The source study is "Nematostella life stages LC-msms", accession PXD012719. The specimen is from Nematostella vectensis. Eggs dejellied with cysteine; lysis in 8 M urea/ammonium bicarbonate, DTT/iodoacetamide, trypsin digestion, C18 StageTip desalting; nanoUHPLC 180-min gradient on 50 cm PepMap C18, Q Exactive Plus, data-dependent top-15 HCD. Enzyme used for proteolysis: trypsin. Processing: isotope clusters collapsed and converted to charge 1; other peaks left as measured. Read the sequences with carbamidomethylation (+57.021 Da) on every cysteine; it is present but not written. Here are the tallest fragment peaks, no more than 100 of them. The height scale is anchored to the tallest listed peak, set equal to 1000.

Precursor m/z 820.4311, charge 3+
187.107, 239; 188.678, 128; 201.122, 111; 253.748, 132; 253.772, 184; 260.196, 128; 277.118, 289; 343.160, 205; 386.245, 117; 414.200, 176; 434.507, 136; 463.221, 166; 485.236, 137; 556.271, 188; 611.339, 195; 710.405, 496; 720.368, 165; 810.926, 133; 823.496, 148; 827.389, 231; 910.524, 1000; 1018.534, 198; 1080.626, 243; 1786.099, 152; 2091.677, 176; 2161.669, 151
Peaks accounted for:
y8+	910.524
y6+	710.405
internal FE	277.118
y10+	1080.626
b2+	187.107
y5+	611.339
b4+	463.221
b7+	720.368
y7+	823.496
y2+	260.196
internal IS	201.122
Match: SVFEVASSDLVNMGISIVSYTIK
Estimated probability: 90%
PTMs: none
Molecular formula: C110H179N25O36S
Calculated monoisotopic mass: 2458.2665 Da
Mass error: +2.0 ppm
Matched intensity: 57%
Bonds covered: 9 of 22
Protein match: Band 7 domain-containing protein (NEMVEDRAFT_v1g160746, A7RMZ4)
Position in protein: 132-154
Species: Nematostella vectensis